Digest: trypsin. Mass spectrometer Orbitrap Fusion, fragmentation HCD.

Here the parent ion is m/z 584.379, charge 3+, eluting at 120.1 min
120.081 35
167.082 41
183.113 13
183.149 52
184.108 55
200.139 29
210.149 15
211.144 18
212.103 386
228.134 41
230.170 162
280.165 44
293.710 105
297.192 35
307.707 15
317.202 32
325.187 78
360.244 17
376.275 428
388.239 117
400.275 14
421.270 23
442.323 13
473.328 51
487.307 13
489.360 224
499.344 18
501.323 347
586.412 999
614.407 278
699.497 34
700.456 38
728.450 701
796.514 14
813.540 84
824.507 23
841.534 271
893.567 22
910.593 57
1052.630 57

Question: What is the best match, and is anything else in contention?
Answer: (+229.16)-SALINLPNIPLK(+229.16) [99%]

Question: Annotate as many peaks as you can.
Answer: 183.149 internal LP-CO, 184.108 internal PN-CO, 200.139 internal IN-CO, 211.144 internal LP, 212.103 internal PN, 228.134 internal IN, 230.170 cleaved tag, 293.710 y3 2+, 317.202 b1, 325.187 internal NLP, 360.244 a2, 376.275 y1, 388.239 b2, 473.328 a3, 489.360 y2, 501.323 b3, 586.412 y3, 614.407 b4, 699.497 y4, 700.456 a5, 728.450 b5, 796.514 y5-NH3, 813.540 y5, 824.507 b6-NH3, 841.534 b6, 893.567 y6-NH3, 910.593 y6, 1052.630 b8

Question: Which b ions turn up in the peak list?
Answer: b1, b2, b3, b4, b5, b6 and b8.